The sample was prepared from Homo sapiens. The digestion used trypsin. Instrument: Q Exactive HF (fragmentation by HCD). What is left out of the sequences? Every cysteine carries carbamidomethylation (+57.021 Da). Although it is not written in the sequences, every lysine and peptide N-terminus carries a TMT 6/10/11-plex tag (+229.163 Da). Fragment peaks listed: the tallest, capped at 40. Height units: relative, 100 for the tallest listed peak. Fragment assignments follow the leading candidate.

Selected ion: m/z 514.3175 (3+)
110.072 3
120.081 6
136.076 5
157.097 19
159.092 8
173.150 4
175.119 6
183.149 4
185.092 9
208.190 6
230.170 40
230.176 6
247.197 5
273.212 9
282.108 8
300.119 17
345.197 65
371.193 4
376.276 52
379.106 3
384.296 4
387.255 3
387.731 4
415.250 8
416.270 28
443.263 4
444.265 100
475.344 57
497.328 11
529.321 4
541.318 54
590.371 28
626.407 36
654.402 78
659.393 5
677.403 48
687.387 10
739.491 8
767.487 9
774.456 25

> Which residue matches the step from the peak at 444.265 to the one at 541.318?
Delta = 97.053; match: proline (P) (residue mass 97.053).

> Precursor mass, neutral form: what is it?
With 1.00728 as the proton mass, (m/z − 1.00728) × 3 = 1539.931 Da.

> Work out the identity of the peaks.
444.265: b2; 654.402: b4; 345.197: b1; 475.344: y2; 541.318: b3; 376.276: y1; 677.403: y4; 230.170: tag ion; 626.407: a4; 590.371: y3; 416.270: a2; 774.456: y5; 157.097: int PS-28; 300.119: int PSD; 767.487: b5; 185.092: int PS; 739.491: a5; 282.108: int PSD-18; 659.393: y4-18; 387.731: y5^2+

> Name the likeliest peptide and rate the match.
{"DVPLLPSDVK": 0.99}

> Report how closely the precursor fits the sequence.
Compared with the calculated m/z (514.3165), the error amounts to +1.9 ppm.

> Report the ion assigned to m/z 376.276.
At m/z 376.276: y1, corresponding to the last residue (K), charge 1+.

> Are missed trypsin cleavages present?
Missed sites: 0.

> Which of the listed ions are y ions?
y1, y2, y3, y4 and y5.